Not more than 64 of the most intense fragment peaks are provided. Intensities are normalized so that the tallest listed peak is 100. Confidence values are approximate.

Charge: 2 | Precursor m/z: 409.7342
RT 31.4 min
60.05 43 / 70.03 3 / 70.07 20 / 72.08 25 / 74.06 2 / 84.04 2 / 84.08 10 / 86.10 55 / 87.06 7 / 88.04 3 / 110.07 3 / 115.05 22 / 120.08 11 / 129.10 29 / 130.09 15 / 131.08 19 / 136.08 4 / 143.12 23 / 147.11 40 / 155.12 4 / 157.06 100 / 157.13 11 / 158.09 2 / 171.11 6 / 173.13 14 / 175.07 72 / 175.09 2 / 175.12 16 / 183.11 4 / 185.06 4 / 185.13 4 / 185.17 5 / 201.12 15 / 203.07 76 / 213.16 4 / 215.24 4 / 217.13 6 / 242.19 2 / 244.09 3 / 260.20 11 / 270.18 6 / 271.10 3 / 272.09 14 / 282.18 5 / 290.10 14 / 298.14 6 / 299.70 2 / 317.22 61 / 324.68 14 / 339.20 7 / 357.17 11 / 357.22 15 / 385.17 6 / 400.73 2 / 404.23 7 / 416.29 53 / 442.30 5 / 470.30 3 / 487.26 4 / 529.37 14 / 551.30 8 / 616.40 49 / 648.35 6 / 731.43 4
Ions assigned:
- 147.11: y1 +K
- 260.20: y2 +L
- 317.22: y3 +G
- 416.29: y4 +V
- 529.37: y5 +L
- 616.40: y6 +S
- 731.43: y7 +D
- 203.07: b2 +SD
- 290.10: b3 +S
- 129.10: y1-H2O
- 130.09: y1-NH3
- 242.19: y2-H2O
- 299.70: y6-H2O^2+
- 185.06: b2-H2O
- 272.09: b3-H2O
- 385.17: b4-H2O
- 60.05: a1
- 175.07: a2
- 400.73: p-H2O^2+
- 143.12: internal GL-CO
- 171.11: internal GL
- 173.13: internal SL-CO
- 183.11: internal SL-H2O
- 185.17: internal LV-CO
- 201.12: internal SL
- 213.16: internal LV
- 270.18: internal LVG
- 72.08: immonium V
- 84.08: immonium K-NH3
- 86.10: immonium L/I
- 88.04: immonium D
First choice: SDSLVGLK [almost certain, 99%]
Modified residues: none
Theoretical neutral mass: 817.4545 Da
Bond coverage: 7 of 7
Protein's organism: Frankia alni
Observed mass: 817.454 Da

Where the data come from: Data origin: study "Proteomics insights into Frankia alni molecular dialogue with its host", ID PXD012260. Organism(s): Frankia alni ACN14a. Experimental condition: strain: ACN14a. The proteins underwent trypsin digestion. Spectra were acquired on Q Exactive.